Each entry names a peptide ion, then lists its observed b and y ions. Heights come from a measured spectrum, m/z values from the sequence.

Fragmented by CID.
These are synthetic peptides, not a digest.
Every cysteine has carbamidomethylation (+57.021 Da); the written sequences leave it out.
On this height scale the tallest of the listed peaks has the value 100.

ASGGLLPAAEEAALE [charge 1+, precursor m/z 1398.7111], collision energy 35
1251.66, 100 (b14)
1138.57, 76 (b13)
900.43, 57 (y9)
1067.54, 26 (b12)
996.50, 13 (b11)
1013.51, 10 (y10)
867.46, 8 (b10)
1240.64, 7 (y13)
738.41, 5 (b9)
667.38, 3 (b8)
499.29, 1 (b6)
596.34, 1 (b7)
1183.62, 1 (y12)

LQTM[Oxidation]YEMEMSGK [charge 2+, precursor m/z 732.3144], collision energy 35
1222.48, 100 (y10)
974.40, 25 (y8)
611.74, 19 (y10(2+))
682.29, 17 (y6)
1121.43, 17 (y9)
242.15, 11 (b2)
811.33, 11 (y7)
551.25, 9 (y5)
291.17, 8 (y3)
422.21, 8 (y4)
675.77, 8 (y11(2+))
490.23, 6 (b4)
1042.42, 6 (b8)
1173.46, 6 (b9)
1260.49, 6 (b10)
343.20, 4 (b3)
653.30, 4 (b5)
782.34, 4 (b6)
913.38, 4 (b7)
341.65, 2 (y6(2+))

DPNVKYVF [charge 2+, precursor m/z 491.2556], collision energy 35
816.43, 100 (b7)
166.09, 48 (y1)
556.31, 38 (y4)
426.20, 26 (b4)
433.74, 23 (y7(2+))
408.72, 19 (b7(2+))
717.36, 14 (b6)
769.42, 11 (y6)
655.38, 10 (y5)
327.13, 8 (b3)
385.22, 8 (y6(2+))
265.15, 7 (y2)
213.09, 5 (b2)
428.22, 4 (y3)
554.29, 4 (b5)
328.19, 3 (y5(2+))

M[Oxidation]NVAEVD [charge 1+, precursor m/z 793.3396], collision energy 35
660.30, 100 (b6)
561.23, 40 (b5)
361.15, 19 (b3)
432.19, 12 (b4)
262.09, 5 (b2)
532.26, 4 (y5)

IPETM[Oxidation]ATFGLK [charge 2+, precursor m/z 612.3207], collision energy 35
555.78, 100 (y10(2+))
1013.50, 9 (y9)
884.45, 8 (y8)
565.33, 3 (y5)
636.37, 3 (y6)
783.41, 3 (y7)
1110.55, 3 (y10)
317.22, 2 (y3)
464.29, 2 (y4)
588.27, 2 (b5)
211.14, 1 (b2)
340.19, 1 (b3)
964.44, 1 (b9)
1077.53, 1 (b10)

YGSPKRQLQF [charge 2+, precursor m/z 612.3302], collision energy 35
529.79, 100 (b9(2+))
458.77, 94 (y7(2+))
502.29, 50 (y8(2+))
930.52, 50 (b8)
916.54, 29 (y7)
530.80, 21 (y9(2+))
465.76, 18 (b8(2+))
691.39, 18 (y5)
294.14, 15 (y2)
308.12, 15 (b3)
221.09, 12 (b2)
817.43, 12 (b7)
689.37, 9 (b6)
533.27, 6 (b5)
819.48, 3 (y6)
1060.59, 3 (y9)

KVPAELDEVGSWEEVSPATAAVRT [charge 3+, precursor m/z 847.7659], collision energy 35
786.45, 100 (y8)
873.48, 82 (y9)
878.43, 67 (b16(2+))
1133.57, 62 (b22(2+))
1048.51, 55 (b20(2+))
834.91, 51 (b15(2+))
785.38, 43 (b14(2+))
830.42, 39 (y16(2+))
720.85, 26 (b13(2+))
1084.03, 25 (b21(2+))
1101.59, 24 (y11)
446.27, 22 (y4)
752.38, 22 (y14(2+))
972.55, 22 (y10)
1157.56, 22 (y22(2+))
780.89, 18 (y15(2+))
618.36, 16 (y6)
1012.99, 16 (b19(2+))
689.39, 14 (y7)
962.47, 14 (b18(2+))
981.53, 13 (b9)
656.33, 12 (b12(2+))
952.46, 12 (y18(2+))
1125.58, 12 (b11)
1207.10, 12 (y23(2+))
517.31, 11 (y5)
708.86, 11 (y13(2+))
1230.63, 11 (y12)
276.17, 9 (y2)
638.39, 9 (b6)
753.41, 9 (b7)
1009.00, 9 (y19(2+))
1211.62, 9 (b23(2+))
882.46, 8 (b8)
894.94, 8 (y17(2+))
1073.52, 8 (y20(2+))
393.73, 5 (y8(2+))
551.30, 5 (y11(2+))
615.82, 5 (y12(2+))
926.95, 5 (b17(2+))
1038.55, 5 (b10)
1109.04, 5 (y21(2+))
375.24, 4 (y3)
437.24, 4 (y9(2+))
486.78, 4 (y10(2+))
525.30, 4 (b5)
563.29, 4 (b11(2+))
1311.66, 4 (b12)
1668.81, 4 (b15)
309.68, 3 (y6(2+))
345.20, 3 (y7(2+))
396.26, 3 (b4)
491.27, 3 (b9(2+))
1755.84, 3 (b16)
441.73, 1 (b8(2+))
1416.71, 1 (y13)
1440.70, 1 (b13)